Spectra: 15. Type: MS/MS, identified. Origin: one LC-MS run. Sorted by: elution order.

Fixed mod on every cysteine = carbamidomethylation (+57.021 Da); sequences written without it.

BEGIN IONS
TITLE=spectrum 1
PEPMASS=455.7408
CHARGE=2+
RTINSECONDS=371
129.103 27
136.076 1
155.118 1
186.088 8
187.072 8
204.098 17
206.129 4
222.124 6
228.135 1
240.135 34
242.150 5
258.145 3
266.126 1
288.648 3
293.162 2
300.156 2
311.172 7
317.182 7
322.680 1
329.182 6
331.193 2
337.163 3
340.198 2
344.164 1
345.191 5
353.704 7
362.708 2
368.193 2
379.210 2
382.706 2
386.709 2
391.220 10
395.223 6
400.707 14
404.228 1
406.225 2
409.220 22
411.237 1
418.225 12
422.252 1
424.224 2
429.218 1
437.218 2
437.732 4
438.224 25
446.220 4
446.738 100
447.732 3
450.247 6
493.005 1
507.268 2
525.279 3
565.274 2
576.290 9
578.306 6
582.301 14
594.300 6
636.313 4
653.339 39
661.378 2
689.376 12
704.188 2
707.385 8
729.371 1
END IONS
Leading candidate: EKAGAHLQG
Certainty: very strong
Alternative assignments: -
Molecular formula: C38H63N13O13
Error: +0.2 ppm
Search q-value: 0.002
Matched peaks:
186.088  y2-H2O
187.072  y2-NH3
204.098  y2
240.135  b2-H2O
242.150  internal LQ
258.145  b2
266.126  internal GAH
288.648  b6-H2O^2
300.156  y3-NH3
311.172  b3-H2O
317.182  y3
329.182  b3
337.163  internal AGAH
345.191  b7-H2O^2
368.193  b4-H2O
379.210  internal HLQ
382.706  y8-NH3^2
391.220  y8^2
409.220  b8-H2O^2
418.225  b8^2
437.218  y4-NH3
446.738  prec-H2O^2
450.247  internal AHLQ
525.279  y5
565.274  y6-NH3
576.290  b6-H2O
582.301  y6
594.300  b6
636.313  y7-NH3
653.339  y7
689.376  b7-H2O
707.385  b7

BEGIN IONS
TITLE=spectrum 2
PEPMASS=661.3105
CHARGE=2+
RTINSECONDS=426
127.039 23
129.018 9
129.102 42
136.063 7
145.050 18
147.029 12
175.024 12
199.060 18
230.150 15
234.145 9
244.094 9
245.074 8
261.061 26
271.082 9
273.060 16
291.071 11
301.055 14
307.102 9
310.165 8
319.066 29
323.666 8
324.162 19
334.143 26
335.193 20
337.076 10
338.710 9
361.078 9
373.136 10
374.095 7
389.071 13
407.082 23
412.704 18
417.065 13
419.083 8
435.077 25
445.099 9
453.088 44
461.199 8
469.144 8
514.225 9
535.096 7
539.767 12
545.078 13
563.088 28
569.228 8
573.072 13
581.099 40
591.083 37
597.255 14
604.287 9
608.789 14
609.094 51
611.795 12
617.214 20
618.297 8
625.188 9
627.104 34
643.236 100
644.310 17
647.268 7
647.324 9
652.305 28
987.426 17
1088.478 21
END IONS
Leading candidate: GGEEDEKLETKS
Certainty: strong
Alternative assignments: -
Molecular formula: C53H88N14O25
Error: +1.5 ppm
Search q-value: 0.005
Matched peaks:
234.145  y2
244.094  b3
335.193  y3
373.136  b4
539.767  y9^2
604.287  y10^2
608.789  b11^2
652.305  prec-H2O^2
987.426  b9
1088.478  b10

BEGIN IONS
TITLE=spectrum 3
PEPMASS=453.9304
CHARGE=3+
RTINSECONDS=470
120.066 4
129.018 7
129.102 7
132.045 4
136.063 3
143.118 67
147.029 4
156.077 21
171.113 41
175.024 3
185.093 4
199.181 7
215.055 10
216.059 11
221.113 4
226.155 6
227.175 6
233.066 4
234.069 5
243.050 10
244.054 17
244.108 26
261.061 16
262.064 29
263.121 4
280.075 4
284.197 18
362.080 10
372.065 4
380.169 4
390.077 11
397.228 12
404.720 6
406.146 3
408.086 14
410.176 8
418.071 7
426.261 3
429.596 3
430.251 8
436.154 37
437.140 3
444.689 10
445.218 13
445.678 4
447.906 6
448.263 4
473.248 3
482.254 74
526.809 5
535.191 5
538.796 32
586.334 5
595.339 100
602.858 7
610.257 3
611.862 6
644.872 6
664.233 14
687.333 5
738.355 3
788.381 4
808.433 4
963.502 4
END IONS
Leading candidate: AVLLPKKTESHH
Certainty: very strong
Alternative assignments: -
Molecular formula: C61H102N18O17
Error: +1.7 ppm
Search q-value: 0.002
Matched peaks:
143.118  a2
156.077  y1
171.113  b2
199.181  internal LL-CO
226.155  internal PK
227.175  internal LL
284.197  b3
380.169  y3
397.228  y10^3
430.251  y11^3
473.248  y8-H2O^2
482.254  y8^2
538.796  y9^2
586.334  y10-H2O^2
595.339  y10^2
602.858  b11^2
610.257  y5
644.872  y11^2
738.355  y6
963.502  y8

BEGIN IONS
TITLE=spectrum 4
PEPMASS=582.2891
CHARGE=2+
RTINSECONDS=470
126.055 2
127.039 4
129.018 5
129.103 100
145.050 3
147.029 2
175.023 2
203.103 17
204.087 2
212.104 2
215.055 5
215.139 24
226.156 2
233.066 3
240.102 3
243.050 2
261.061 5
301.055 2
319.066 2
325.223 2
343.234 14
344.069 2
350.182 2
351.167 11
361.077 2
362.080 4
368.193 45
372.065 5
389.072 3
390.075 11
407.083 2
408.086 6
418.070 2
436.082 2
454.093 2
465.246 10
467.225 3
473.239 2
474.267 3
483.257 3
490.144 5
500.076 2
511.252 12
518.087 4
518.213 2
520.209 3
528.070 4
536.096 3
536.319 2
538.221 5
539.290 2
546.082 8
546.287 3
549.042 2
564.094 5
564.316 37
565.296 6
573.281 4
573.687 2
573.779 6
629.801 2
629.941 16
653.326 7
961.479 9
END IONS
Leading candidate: PKESPNPPNPS
Certainty: strong
Alternative assignments: -
Molecular formula: C50H78N14O18
Error: +1.5 ppm
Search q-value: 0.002
Matched peaks:
203.103  y2
226.156  b2
511.252  y5
573.281  prec-H2O^2
573.779  prec-NH3^2
653.326  b6
961.479  b9

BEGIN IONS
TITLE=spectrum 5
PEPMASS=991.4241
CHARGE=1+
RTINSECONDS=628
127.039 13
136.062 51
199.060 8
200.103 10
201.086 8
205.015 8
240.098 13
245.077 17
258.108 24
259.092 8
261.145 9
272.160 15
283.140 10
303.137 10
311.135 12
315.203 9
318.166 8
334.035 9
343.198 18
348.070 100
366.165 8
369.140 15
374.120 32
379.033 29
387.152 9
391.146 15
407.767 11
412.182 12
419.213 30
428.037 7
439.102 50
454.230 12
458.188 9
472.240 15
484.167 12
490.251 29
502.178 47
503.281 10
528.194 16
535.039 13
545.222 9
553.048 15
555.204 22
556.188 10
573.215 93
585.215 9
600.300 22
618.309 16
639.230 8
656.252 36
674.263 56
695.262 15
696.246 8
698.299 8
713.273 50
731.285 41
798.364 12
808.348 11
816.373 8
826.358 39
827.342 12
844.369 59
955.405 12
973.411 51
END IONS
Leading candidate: DEEQATGLE
Certainty: very strong
Alternative assignments: -
Molecular formula: C39H62N10O20
Error: +2.7 ppm
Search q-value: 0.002
Matched peaks:
200.103  internal QA
240.098  internal EQ-H2O
245.077  b2
258.108  internal EQ
259.092  internal EE
261.145  y2
272.160  internal TGL
318.166  y3
343.198  internal ATGL
369.140  internal EEQ-H2O
374.120  b3
387.152  internal EEQ
419.213  y4
458.188  internal EEQA
472.240  y5-H2O
484.167  b4-H2O
490.251  y5
502.178  b4
545.222  a5
555.204  b5-H2O
556.188  b5-NH3
573.215  b5
600.300  y6-H2O
618.309  y6
656.252  b6-H2O
674.263  b6
713.273  b7-H2O
731.285  b7
816.373  a8
826.358  b8-H2O
827.342  b8-NH3
844.369  b8
973.411  prec-H2O

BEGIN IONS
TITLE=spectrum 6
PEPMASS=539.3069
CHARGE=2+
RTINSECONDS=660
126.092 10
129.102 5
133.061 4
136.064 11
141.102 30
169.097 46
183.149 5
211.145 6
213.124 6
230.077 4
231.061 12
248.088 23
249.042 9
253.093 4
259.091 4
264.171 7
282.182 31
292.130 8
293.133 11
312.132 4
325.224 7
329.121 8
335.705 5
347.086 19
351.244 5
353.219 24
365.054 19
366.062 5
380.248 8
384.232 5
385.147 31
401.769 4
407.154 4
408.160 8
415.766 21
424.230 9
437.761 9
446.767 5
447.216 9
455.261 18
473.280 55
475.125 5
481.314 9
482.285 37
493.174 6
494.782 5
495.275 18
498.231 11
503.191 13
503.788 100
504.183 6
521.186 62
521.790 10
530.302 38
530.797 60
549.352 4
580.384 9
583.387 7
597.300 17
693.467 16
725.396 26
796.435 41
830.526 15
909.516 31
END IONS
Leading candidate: APLAKVIHDN
Certainty: very strong
Alternative assignments: -
Molecular formula: C48H80N14O14
Error: +1.3 ppm
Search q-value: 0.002
Matched peaks:
133.061  y1
141.102  a2
169.097  b2
183.149  internal PL-CO
211.145  internal PL
230.077  y2-H2O
231.061  y2-NH3
248.088  y2
253.093  internal HD
264.171  b3-H2O
282.182  b3
325.224  a4
353.219  b4
385.147  y3
415.766  b8^2
455.261  y8^2
473.280  b9^2
481.314  b5
494.782  y9-H2O^2
495.275  y9-NH3^2
498.231  y4
503.788  y9^2
530.302  prec-H2O^2
530.797  prec-NH3^2
580.384  b6
597.300  y5
693.467  b7
725.396  y6
796.435  y7
830.526  b8
909.516  y8

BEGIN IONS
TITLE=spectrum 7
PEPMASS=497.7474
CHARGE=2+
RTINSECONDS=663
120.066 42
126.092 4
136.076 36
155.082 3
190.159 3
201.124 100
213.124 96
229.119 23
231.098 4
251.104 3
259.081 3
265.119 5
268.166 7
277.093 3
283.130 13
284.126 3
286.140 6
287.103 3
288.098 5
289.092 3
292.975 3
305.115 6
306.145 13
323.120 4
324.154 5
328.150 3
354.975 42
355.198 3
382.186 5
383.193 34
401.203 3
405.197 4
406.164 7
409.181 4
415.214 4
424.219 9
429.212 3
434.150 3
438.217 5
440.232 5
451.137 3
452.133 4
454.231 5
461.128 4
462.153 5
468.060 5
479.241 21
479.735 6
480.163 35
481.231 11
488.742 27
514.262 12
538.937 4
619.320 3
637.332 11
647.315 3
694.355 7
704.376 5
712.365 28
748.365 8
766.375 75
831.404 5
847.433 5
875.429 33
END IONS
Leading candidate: DIERPTYT
Certainty: very strong
Alternative assignments: -
Molecular formula: C43H67N11O16
Error: +3.5 ppm
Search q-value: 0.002
Matched peaks:
120.066  y1
136.076  immonium Y
201.124  a2
229.119  b2
265.119  y2-H2O
283.130  y2
429.212  b7-H2O^2
438.217  b7^2
440.232  y7^2
481.231  y4
488.742  prec-H2O^2
514.262  b4
619.320  y5-H2O
637.332  y5
694.355  b6-H2O
712.365  b6
748.365  y6-H2O
766.375  y6
847.433  a7
875.429  b7

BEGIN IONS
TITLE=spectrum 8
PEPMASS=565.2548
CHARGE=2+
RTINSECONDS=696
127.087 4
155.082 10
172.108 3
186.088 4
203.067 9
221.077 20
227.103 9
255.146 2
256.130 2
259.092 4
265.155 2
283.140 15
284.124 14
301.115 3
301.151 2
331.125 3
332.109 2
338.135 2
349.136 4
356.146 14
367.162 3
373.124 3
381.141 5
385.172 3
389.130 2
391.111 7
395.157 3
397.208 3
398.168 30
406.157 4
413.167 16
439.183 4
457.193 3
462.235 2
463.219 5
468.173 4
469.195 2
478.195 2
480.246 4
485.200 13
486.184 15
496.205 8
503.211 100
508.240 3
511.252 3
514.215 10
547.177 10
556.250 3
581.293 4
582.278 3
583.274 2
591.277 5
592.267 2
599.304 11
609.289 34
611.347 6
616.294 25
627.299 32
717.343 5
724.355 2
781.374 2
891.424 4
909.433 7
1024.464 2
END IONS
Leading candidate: GPEETLPGQDS
Certainty: very strong
Alternative assignments: -
Molecular formula: C46H72N12O21
Error: +1.4 ppm
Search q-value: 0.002
Matched peaks:
127.087  a2
155.082  b2
186.088  internal GQ
203.067  y2-H2O
221.077  y2
227.103  internal PE
256.130  a3
259.092  internal EE
283.140  internal PGQ
284.124  b3
301.115  internal GQD
331.125  y3-H2O
332.109  y3-NH3
338.135  internal PEE-H2O
349.136  y3
356.146  internal PEE
385.172  a4
389.130  y4-NH3
395.157  b4-H2O
398.168  internal PGQD
406.157  y4
413.167  b4
457.193  internal PEET
485.200  y5-H2O
486.184  y5-NH3
496.205  b5-H2O
503.211  y5
514.215  b5
556.250  prec-H2O^2
599.304  a6
609.289  b6-H2O
616.294  y6
627.299  b6
717.343  y7
724.355  b7
781.374  b8
891.424  b9-H2O
909.433  b9
1024.464  b10

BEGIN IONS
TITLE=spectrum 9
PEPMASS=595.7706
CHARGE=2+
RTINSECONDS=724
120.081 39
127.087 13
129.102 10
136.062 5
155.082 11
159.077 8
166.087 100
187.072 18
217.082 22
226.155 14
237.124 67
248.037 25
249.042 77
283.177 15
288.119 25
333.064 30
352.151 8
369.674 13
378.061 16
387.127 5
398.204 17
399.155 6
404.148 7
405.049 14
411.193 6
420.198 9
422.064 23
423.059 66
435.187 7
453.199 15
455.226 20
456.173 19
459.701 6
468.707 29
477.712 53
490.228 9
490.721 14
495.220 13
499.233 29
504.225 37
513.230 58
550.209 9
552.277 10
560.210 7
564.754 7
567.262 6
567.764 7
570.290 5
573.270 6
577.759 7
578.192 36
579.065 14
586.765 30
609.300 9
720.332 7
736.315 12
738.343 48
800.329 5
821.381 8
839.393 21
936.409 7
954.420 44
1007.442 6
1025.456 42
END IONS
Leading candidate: GPKDGPGETDAF
Certainty: very strong
Alternative assignments: -
Molecular formula: C51H75N13O20
Error: +1.3 ppm
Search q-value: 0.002
Matched peaks:
120.081  immonium F
127.087  a2
155.082  b2
159.077  internal GE-CO
166.087  y1
187.072  internal GE
217.082  internal TD
226.155  internal PK
237.124  y2
283.177  b3
288.119  internal GET
352.151  y3
369.674  b8^2
398.204  b4
411.193  b9-H2O^2
420.198  b9^2
435.187  y4-H2O
453.199  y4
455.226  b5
468.707  b10-H2O^2
477.712  b10^2
504.225  b11-H2O^2
513.230  b11^2
552.277  b6
567.262  y11^2
567.764  y11^2 isotope
586.765  prec-H2O^2
609.300  b7
720.332  b8-H2O
736.315  y7
738.343  b8
821.381  b9-H2O
839.393  b9
936.409  b10-H2O
954.420  b10
1007.442  b11-H2O
1025.456  b11

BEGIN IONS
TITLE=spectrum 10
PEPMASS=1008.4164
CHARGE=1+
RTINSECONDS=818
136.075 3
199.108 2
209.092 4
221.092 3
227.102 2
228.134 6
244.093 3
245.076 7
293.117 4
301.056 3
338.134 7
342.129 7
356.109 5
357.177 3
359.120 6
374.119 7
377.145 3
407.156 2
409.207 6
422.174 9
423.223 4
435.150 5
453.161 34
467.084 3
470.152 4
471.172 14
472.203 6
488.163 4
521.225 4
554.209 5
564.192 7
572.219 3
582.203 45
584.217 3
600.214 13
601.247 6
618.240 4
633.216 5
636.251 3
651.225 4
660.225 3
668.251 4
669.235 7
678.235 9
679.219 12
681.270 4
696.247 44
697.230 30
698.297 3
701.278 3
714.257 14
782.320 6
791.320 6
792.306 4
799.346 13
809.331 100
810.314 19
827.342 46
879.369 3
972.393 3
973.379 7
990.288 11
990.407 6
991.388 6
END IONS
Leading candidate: EPEDENLY
Certainty: very strong
Alternative assignments: -
Molecular formula: C43H61N9O19
Error: +0.7 ppm
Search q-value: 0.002
Matched peaks:
136.075  immonium Y
199.108  a2
227.102  b2
228.134  internal NL
244.093  internal EN
245.076  internal ED
342.129  internal PED
356.109  internal EDE-H2O
357.177  internal ENL
359.120  internal DEN
374.119  internal EDE
409.207  y3
453.161  b4-H2O
471.172  b4
472.203  internal DENL
488.163  internal EDEN
521.225  y4-NH3
572.219  a5
582.203  b5-H2O
600.214  b5
636.251  y5-NH3
696.247  b6-H2O
697.230  b6-NH3
698.297  internal PEDENL
714.257  b6
782.320  y6
799.346  a7
809.331  b7-H2O
810.314  b7-NH3
827.342  b7
879.369  y7
990.407  prec-H2O
991.388  prec-NH3

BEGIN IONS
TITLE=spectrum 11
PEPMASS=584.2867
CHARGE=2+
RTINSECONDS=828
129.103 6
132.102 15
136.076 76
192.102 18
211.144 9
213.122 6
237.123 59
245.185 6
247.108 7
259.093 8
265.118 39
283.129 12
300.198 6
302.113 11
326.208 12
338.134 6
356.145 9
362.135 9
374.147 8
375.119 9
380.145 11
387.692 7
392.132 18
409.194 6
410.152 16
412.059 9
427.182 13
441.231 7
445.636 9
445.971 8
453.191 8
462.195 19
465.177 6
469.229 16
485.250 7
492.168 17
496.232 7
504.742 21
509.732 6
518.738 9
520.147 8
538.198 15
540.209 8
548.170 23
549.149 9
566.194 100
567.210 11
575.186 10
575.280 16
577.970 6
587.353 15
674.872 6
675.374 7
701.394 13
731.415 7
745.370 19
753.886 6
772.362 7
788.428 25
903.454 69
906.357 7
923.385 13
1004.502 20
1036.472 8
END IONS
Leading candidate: YTDSNGREIL
Certainty: very strong
Alternative assignments: -
Molecular formula: C49H78N14O19
Error: +1.8 ppm
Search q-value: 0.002
Matched peaks:
132.102  y1
136.076  immonium Y
237.123  a2
245.185  y2
247.108  b2-H2O
265.118  b2
362.135  b3-H2O
380.145  b3
453.191  b8-H2O^2
462.195  b8^2
509.732  b9-H2O^2
518.738  b9^2
575.280  prec-H2O^2
587.353  y5
701.394  y6
788.428  y7
903.454  y8
906.357  b8-NH3
923.385  b8
1004.502  y9
1036.472  b9

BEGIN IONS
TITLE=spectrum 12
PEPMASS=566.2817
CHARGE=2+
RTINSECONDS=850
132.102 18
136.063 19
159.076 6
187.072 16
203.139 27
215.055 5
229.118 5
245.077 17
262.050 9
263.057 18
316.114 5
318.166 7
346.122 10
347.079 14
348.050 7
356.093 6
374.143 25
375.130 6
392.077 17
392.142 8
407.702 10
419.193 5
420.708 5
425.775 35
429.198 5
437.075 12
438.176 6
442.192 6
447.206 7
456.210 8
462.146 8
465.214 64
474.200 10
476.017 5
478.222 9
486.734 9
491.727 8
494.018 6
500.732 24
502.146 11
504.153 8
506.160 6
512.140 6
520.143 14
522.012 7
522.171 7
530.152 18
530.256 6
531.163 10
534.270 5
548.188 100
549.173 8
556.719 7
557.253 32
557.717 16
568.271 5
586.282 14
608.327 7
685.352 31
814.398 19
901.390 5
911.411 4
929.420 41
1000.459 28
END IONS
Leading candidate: GPKDTSVEDAL
Certainty: very strong
Alternative assignments: -
Molecular formula: C47H78N12O20
Error: +2.9 ppm
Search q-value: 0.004
Matched peaks:
132.102  y1
203.139  y2
316.114  internal EDA
318.166  y3
407.702  b8^2
429.198  y4-H2O
447.206  y4
456.210  b9-H2O^2
465.214  b9^2
491.727  b10-H2O^2
500.732  b10^2
568.271  b6-H2O
586.282  b6
685.352  b7
814.398  b8
911.411  b9-H2O
929.420  b9
1000.459  b10

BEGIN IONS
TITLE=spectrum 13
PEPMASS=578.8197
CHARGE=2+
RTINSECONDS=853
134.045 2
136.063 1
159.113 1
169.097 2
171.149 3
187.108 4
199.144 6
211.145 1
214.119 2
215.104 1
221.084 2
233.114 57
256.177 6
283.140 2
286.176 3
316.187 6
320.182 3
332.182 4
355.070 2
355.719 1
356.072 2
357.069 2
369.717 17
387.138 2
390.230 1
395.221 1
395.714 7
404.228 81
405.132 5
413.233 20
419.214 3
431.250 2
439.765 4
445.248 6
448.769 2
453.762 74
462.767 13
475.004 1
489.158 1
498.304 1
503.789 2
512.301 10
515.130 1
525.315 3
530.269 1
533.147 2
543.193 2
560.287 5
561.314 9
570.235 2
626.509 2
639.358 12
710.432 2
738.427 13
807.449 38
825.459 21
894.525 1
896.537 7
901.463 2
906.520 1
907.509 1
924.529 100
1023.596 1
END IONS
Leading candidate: RVPTANVSVVD
Certainty: very strong
Alternative assignments: -
Molecular formula: C49H85N15O17
Error: +0.1 ppm
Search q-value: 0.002
Matched peaks:
134.045  y1
159.113  internal VS-CO
169.097  internal VS-H2O
171.149  internal VV-CO
187.108  internal VS
199.144  internal VV
214.119  internal NV
215.104  y2-H2O
233.114  y2
256.177  b2
286.176  internal VSV
320.182  b6^2
332.182  y3
369.717  b7^2
404.228  b8-H2O^2
413.233  b8^2
419.214  y4
453.762  b9-H2O^2
462.767  b9^2
503.789  b10-NH3^2
512.301  b10^2
525.315  b5
639.358  b6
710.432  a7
738.427  b7
807.449  b8-H2O
825.459  b8
896.537  a9
901.463  y9
906.520  b9-H2O
907.509  b9-NH3
924.529  b9
1023.596  b10

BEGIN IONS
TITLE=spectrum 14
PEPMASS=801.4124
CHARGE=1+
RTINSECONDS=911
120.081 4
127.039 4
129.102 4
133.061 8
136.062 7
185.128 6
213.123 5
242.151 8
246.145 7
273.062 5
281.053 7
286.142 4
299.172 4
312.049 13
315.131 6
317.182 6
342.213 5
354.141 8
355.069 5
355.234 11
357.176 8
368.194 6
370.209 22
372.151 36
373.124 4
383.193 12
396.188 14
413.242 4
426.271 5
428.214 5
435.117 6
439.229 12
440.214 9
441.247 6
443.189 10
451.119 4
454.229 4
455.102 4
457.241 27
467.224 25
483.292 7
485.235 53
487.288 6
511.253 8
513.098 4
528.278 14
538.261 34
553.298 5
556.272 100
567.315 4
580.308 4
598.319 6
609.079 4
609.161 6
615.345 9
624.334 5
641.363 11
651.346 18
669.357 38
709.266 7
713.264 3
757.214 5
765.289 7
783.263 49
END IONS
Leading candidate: DAGAGIALN
Certainty: very strong
Alternative assignments: -
Molecular formula: C33H56N10O13
Error: +2.9 ppm
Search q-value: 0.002
Matched peaks:
133.061  y1
185.128  internal IA
242.151  internal AGI
246.145  y2
299.172  y3-H2O
315.131  b4
317.182  y3
354.141  b5-H2O
355.234  internal GIAL
372.151  b5
413.242  y4-NH3
457.241  a6
467.224  b6-H2O
485.235  b6
487.288  y5
528.278  a7
538.261  b7-H2O
556.272  b7
598.319  y7-NH3
615.345  y7
641.363  a8
651.346  b8-H2O
669.357  b8

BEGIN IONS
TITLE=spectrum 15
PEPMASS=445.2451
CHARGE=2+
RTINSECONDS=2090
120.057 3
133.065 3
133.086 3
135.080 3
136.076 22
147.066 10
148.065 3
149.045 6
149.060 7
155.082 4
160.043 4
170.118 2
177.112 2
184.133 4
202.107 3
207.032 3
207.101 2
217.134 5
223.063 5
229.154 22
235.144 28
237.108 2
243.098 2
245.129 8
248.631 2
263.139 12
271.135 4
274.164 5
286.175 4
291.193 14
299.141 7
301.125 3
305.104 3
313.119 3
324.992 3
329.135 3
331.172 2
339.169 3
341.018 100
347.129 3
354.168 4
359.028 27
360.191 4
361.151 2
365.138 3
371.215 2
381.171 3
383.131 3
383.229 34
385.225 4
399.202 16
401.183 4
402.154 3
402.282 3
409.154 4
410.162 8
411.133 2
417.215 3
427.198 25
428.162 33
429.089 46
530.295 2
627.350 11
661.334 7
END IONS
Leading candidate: VYPFPGPI
Certainty: very strong
Alternative assignments: -
Molecular formula: C46H64N8O10
Error: +1.2 ppm
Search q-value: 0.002
Matched peaks:
136.076  immonium Y
229.154  y2
235.144  a2
245.129  b2-H2O
263.139  b2
286.175  y3
360.191  b3
383.229  y4
399.202  internal PFPG
530.295  y5
627.350  y6
661.334  b6

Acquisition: The sample comes from Homo sapiens. The sample: strain: A375; material: melanoma cells; extract: MHC class I immunopeptides (mild acid elution); method: Orbitrap Astral, data dependent acquisition. No protease step here; the peptides were measured undigested. Fragmentation: HCD.